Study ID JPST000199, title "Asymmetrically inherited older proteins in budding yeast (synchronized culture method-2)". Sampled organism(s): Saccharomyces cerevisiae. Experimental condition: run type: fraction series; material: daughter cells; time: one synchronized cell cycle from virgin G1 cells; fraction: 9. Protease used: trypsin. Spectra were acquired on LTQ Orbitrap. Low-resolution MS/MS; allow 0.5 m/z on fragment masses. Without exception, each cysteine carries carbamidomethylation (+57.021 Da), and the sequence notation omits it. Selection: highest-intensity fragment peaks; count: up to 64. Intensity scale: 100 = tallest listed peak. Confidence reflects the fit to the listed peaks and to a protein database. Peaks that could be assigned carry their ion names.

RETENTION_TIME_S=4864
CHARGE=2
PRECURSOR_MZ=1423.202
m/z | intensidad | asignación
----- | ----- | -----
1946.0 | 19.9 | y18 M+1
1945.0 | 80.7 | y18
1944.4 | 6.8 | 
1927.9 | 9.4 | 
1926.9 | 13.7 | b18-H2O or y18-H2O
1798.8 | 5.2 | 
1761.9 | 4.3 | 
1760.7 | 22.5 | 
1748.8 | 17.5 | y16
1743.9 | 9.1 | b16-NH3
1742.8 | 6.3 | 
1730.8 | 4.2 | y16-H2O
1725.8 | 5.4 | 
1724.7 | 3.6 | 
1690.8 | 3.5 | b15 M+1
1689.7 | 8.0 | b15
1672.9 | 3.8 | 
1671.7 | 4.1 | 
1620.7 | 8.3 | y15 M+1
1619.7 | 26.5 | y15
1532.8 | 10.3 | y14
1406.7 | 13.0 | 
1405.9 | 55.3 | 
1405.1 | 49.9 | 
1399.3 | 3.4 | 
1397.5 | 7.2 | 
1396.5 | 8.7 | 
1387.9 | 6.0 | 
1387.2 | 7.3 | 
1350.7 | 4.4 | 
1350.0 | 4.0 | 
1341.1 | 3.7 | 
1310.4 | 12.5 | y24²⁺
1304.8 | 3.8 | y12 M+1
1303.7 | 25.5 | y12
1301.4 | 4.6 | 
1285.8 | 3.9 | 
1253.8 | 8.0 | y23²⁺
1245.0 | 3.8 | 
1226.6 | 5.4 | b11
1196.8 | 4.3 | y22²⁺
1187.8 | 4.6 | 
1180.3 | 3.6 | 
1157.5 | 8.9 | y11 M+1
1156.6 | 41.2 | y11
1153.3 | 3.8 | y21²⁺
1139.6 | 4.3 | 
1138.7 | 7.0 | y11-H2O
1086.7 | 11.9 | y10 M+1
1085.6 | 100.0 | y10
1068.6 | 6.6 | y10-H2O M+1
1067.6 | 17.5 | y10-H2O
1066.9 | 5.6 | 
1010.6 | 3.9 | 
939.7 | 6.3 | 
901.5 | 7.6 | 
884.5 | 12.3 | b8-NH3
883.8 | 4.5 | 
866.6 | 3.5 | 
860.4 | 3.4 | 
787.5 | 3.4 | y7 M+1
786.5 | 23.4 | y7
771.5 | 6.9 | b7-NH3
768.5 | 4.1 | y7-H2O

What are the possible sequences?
{"IILNSSCLPVESTQFAPSDSNSHTLK": 0.99}

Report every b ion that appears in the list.
b11 and b15.

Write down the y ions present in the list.
y7, y10, y11, y12, y14, y15, y16, y18, y21, y22, y23 and y24.

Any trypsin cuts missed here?
There are none.

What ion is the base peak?
The peak at m/z 1085.6 is y10: the last 10 residues (PSDSNSHTLK), charge 1+.